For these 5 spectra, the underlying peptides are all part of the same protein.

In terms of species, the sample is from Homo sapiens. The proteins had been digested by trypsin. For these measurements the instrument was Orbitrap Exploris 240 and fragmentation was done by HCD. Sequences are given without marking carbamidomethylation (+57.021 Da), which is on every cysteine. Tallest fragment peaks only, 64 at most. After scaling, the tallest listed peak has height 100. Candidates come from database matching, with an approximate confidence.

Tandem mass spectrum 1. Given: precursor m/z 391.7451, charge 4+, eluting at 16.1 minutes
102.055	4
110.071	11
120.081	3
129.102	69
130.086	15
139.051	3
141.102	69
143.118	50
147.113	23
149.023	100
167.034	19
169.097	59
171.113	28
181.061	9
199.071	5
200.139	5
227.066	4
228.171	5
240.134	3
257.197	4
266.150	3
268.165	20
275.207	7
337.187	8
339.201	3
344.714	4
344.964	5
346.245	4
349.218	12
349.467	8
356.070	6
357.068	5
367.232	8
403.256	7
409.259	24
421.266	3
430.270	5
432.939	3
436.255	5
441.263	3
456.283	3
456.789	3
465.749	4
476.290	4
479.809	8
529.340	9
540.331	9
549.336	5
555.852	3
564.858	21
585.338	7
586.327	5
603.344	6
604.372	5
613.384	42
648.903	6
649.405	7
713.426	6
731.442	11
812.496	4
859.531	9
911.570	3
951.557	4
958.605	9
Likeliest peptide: VAPAPAVVKKQEAKK
How sure: secure, 99%
Peak assignments:
102.055	4	immonium E
110.071	11	unassigned
120.081	3	unassigned
129.102	69	y1-H2O
130.086	15	y1-NH3
139.051	3	unassigned
141.102	69	internal-AP-CO
143.118	50	a2
147.113	23	y1
149.023	100	unassigned
167.034	19	unassigned
169.097	59	internal-AP
171.113	28	b2
181.061	9	unassigned
199.071	5	unassigned
200.139	5	internal-AK
227.066	4	unassigned
228.171	5	internal-VK
240.134	3	internal-APA
257.197	4	y2-H2O
266.150	3	internal-PAP
268.165	20	b3
275.207	7	y2
337.187	8	internal-APAP
339.201	3	b4
344.714	4	unassigned
344.964	5	unassigned
346.245	4	y3
349.218	12	y13++++
349.467	8	y13++++ M+1
356.070	6	unassigned
357.068	5	unassigned
367.232	8	internal-PAVV
403.256	7	unassigned
409.259	24	y11+++
421.266	3	y7-H2O++
430.270	5	y7++
432.939	3	y12+++
436.255	5	b5
441.263	3	unassigned
456.283	3	unassigned
456.789	3	unassigned
465.749	4	unassigned
476.290	4	unassigned
479.809	8	y8++
529.340	9	y9++
540.331	9	unassigned
549.336	5	unassigned
555.852	3	y10-H2O++
564.858	21	y10++
585.338	7	y5-H2O
586.327	5	unassigned
603.344	6	y5
604.372	5	unassigned
613.384	42	y11++
648.903	6	y12++
649.405	7	y12++ M+1
713.426	6	y6-H2O
731.442	11	y6
812.496	4	unassigned
859.531	9	y7
911.570	3	unassigned
951.557	4	unassigned
958.605	9	y8

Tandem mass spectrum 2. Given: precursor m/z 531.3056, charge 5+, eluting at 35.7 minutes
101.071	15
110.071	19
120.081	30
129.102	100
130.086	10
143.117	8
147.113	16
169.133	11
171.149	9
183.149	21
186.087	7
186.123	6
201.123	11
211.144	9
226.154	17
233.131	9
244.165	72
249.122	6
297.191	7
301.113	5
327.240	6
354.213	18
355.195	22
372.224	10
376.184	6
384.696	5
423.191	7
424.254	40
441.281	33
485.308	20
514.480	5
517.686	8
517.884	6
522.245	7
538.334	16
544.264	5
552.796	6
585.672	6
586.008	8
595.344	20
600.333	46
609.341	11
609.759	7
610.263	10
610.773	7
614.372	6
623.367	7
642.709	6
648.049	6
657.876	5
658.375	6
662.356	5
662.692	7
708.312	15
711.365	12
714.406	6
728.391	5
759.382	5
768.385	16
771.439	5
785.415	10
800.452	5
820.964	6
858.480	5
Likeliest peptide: KVVNPLFEKRPKNFGIGQDIQPK
How sure: secure, 99%
Peak assignments:
101.071	15	immonium Q
110.071	19	unassigned
120.081	30	immonium F
129.102	100	y1-H2O
130.086	10	y1-NH3
143.117	8	unassigned
147.113	16	y1
169.133	11	unassigned
171.149	9	unassigned
183.149	21	unassigned
186.087	7	internal-GQ
186.123	6	unassigned
201.123	11	unassigned
211.144	9	b2-NH3
226.154	17	y2-H2O
233.131	9	unassigned
244.165	72	y2
249.122	6	unassigned
297.191	7	unassigned
301.113	5	internal-GQD
327.240	6	b3
354.213	18	y3-H2O
355.195	22	y3-NH3
372.224	10	y3
376.184	6	unassigned
384.696	5	y7-NH3++
423.191	7	unassigned
424.254	40	b4-NH3
441.281	33	b4
485.308	20	y4
514.480	5	unassigned
517.686	8	unassigned
517.884	6	unassigned
522.245	7	unassigned
538.334	16	b5
544.264	5	unassigned
552.796	6	unassigned
585.672	6	b15+++
586.008	8	b15+++ M+1
595.344	20	unassigned
600.333	46	y5
609.341	11	unassigned
609.759	7	unassigned
610.263	10	unassigned
610.773	7	unassigned
614.372	6	unassigned
623.367	7	b16+++
642.709	6	unassigned
648.049	6	unassigned
657.876	5	unassigned
658.375	6	unassigned
662.356	5	unassigned
662.692	7	unassigned
708.312	15	unassigned
711.365	12	y6-NH3
714.406	6	unassigned
728.391	5	y6
759.382	5	unassigned
768.385	16	y7-NH3
771.439	5	unassigned
785.415	10	y7
800.452	5	unassigned
820.964	6	unassigned
858.480	5	unassigned

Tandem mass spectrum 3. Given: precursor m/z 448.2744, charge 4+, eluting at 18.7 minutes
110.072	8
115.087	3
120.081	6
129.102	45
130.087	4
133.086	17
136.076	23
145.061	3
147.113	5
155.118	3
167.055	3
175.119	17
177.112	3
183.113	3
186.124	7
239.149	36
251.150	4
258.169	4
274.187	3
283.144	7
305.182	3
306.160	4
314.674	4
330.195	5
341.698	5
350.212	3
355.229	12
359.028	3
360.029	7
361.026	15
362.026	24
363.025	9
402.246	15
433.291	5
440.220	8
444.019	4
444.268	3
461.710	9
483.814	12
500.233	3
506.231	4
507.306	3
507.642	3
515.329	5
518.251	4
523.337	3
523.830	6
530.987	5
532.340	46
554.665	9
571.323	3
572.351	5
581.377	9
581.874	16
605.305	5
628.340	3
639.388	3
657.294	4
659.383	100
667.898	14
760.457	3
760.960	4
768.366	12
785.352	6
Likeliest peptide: KAAGKGDVPTKRPPVLR
How sure: secure, 99%
Peak assignments:
110.072	8	unassigned
115.087	3	unassigned
120.081	6	unassigned
129.102	45	unassigned
130.087	4	unassigned
133.086	17	unassigned
136.076	23	unassigned
145.061	3	unassigned
147.113	5	unassigned
155.118	3	unassigned
167.055	3	unassigned
175.119	17	y1
177.112	3	unassigned
183.113	3	b2-NH3
186.124	7	internal-GK
239.149	36	unassigned
251.150	4	unassigned
258.169	4	unassigned
274.187	3	unassigned
283.144	7	unassigned
305.182	3	unassigned
306.160	4	b7-NH3++
314.674	4	b7++
330.195	5	unassigned
341.698	5	unassigned
350.212	3	unassigned
355.229	12	y9+++
359.028	3	unassigned
360.029	7	unassigned
361.026	15	unassigned
362.026	24	unassigned
363.025	9	unassigned
402.246	15	unassigned
433.291	5	y7++
440.220	8	unassigned
444.019	4	parent-NH3++++
444.268	3	parent-NH3++++ M+1
461.710	9	unassigned
483.814	12	y8++
500.233	3	unassigned
506.231	4	unassigned
507.306	3	y14+++
507.642	3	y14+++ M+1
515.329	5	unassigned
518.251	4	unassigned
523.337	3	y9-H2O++
523.830	6	y9-NH3++
530.987	5	y15+++
532.340	46	y9++
554.665	9	y16+++
571.323	3	unassigned
572.351	5	unassigned
581.377	9	y5
581.874	16	y10++
605.305	5	unassigned
628.340	3	b7
639.388	3	y11++
657.294	4	unassigned
659.383	100	y12-NH3++
667.898	14	y12++
760.457	3	y14++
760.960	4	y14++ M+1
768.366	12	unassigned
785.352	6	unassigned

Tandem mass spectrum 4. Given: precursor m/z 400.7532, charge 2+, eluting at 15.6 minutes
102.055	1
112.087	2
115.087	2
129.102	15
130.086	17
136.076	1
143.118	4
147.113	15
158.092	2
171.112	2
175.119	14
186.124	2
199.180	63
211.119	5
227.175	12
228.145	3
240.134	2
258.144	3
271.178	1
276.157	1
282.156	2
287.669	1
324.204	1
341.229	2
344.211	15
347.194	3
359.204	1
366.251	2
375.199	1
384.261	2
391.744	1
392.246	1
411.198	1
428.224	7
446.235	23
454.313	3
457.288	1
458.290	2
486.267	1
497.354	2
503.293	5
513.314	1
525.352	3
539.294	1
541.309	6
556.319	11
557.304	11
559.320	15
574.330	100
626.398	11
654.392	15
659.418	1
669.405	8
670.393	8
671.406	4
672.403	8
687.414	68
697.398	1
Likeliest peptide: LLARAEK
How sure: secure, 99%
Peak assignments:
102.055	1	immonium E
112.087	2	immonium R-NH3
115.087	2	unassigned
129.102	15	y1-H2O
130.086	17	y1-NH3
136.076	1	unassigned
143.118	4	unassigned
147.113	15	y1
158.092	2	unassigned
171.112	2	unassigned
175.119	14	unassigned
186.124	2	unassigned
199.180	63	a2
211.119	5	unassigned
227.175	12	b2
228.145	3	internal-AR
240.134	2	unassigned
258.144	3	y2-H2O
271.178	1	unassigned
276.157	1	y2
282.156	2	unassigned
287.669	1	y5++
324.204	1	unassigned
341.229	2	internal-LAR
344.211	15	y6++
347.194	3	y3
359.204	1	unassigned
366.251	2	unassigned
375.199	1	unassigned
384.261	2	unassigned
391.744	1	parent-H2O++
392.246	1	unassigned
411.198	1	unassigned
428.224	7	internal-ARAE
446.235	23	unassigned
454.313	3	b4
457.288	1	unassigned
458.290	2	unassigned
486.267	1	y4-NH3
497.354	2	a5
503.293	5	y4
513.314	1	unassigned
525.352	3	b5
539.294	1	unassigned
541.309	6	unassigned
556.319	11	y5-H2O
557.304	11	y5-NH3
559.320	15	unassigned
574.330	100	y5
626.398	11	a6
654.392	15	b6
659.418	1	unassigned
669.405	8	y6-H2O
670.393	8	y6-NH3
671.406	4	unassigned
672.403	8	unassigned
687.414	68	y6
697.398	1	unassigned

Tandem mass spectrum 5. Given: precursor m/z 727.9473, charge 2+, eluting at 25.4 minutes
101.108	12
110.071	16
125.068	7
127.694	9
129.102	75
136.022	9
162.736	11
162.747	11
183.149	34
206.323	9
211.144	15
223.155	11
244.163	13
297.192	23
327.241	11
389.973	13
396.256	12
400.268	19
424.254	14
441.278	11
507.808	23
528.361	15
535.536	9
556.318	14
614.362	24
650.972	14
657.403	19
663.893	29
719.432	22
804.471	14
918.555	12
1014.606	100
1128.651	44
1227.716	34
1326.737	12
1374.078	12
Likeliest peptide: KVVNPLFEKRPK
How sure: secure, 99%
Peak assignments:
101.108	12	a1
110.071	16	unassigned
125.068	7	unassigned
127.694	9	unassigned
129.102	75	y1-H2O
136.022	9	unassigned
162.736	11	unassigned
162.747	11	unassigned
183.149	34	unassigned
206.323	9	unassigned
211.144	15	b2-NH3
223.155	11	unassigned
244.163	13	y2
297.192	23	unassigned
327.241	11	b3
389.973	13	unassigned
396.256	12	unassigned
400.268	19	y3
424.254	14	b4-NH3
441.278	11	b4
507.808	23	y8++
528.361	15	y4
535.536	9	unassigned
556.318	14	y9-NH3++
614.362	24	y10++
650.972	14	unassigned
657.403	19	y5
663.893	29	y11++
719.432	22	parent-NH3++
804.471	14	y6
918.555	12	unassigned
1014.606	100	y8
1128.651	44	y9
1227.716	34	y10
1326.737	12	unassigned
1374.078	12	unassigned

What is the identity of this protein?
Large ribosomal subunit protein eL8 (RPL7A, P62424).

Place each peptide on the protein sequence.
VAPAPAVVKKQEAKK (12-26), KVVNPLFEKRPK (26-37), KVVNPLFEKRPKNFGIGQDIQPK (26-48), LLARAEK (114-120), KAAGKGDVPTKRPPVLR (121-137).

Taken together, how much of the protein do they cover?
That is 61 of 266 residues, so 23%.